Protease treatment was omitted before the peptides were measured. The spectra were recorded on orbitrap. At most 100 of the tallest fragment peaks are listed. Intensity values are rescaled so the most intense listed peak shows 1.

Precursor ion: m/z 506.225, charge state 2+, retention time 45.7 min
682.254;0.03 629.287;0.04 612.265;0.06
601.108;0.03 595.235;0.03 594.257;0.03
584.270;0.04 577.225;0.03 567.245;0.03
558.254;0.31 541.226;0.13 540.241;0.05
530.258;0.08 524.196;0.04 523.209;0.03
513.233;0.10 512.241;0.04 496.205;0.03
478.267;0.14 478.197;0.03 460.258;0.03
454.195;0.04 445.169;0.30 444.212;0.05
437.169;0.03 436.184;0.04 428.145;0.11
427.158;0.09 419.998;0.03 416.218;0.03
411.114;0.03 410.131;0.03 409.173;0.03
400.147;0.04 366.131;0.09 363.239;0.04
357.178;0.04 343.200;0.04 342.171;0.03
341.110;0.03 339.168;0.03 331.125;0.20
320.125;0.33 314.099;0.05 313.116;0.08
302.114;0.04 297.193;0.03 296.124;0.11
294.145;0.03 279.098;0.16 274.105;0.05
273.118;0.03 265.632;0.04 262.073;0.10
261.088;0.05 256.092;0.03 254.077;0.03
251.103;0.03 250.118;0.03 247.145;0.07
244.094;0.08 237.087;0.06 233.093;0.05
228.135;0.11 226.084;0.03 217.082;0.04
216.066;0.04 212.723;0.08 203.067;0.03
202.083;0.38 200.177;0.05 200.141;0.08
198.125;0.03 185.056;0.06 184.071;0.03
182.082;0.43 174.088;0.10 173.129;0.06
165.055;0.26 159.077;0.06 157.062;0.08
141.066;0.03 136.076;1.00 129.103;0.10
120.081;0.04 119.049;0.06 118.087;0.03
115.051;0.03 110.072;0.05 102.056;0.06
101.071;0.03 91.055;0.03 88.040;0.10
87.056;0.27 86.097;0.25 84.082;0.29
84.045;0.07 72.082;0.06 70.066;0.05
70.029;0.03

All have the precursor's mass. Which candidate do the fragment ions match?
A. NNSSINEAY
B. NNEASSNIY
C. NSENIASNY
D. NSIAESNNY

C, sequence NSENIASNY. Match counts for b and y ions: 2 for A, 1 for B, 8 for C and 3 for D.

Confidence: high
What each peak is:
m/z 182.082: y1 +Y
m/z 296.124: y2 +N
m/z 454.195: y4 +AS
m/z 202.083: b2 +NS
m/z 331.125: b3 +E
m/z 445.169: b4 +N
m/z 558.254: b5 +I
m/z 629.287: b6 +A
m/z 279.098: y2-NH3
m/z 366.131: y3-NH3
m/z 436.184: y4-H2O
m/z 437.169: y4-NH3
m/z 184.071: b2-H2O
m/z 185.056: b2-NH3
m/z 313.116: b3-H2O
m/z 314.099: b3-NH3
m/z 427.158: b4-H2O
m/z 428.145: b4-NH3
m/z 540.241: b5-H2O
m/z 541.226: b5-NH3
m/z 612.265: b6-NH3
m/z 87.056: a1
m/z 174.088: a2
m/z 530.258: a5
m/z 141.066: int AS-H2O
m/z 159.077: int AS
m/z 200.141: int NI-CO
m/z 217.082: int SE
m/z 226.084: int EN-H2O
m/z 228.135: int NI
m/z 244.094: int EN
m/z 273.118: int ASN
m/z 339.168: int ENI-H2O
m/z 357.178: int ENI
m/z 444.212: int SENI
m/z 84.045: E-H2O immonium
m/z 86.097: L/I immonium
m/z 102.056: E immonium
m/z 136.076: Y immonium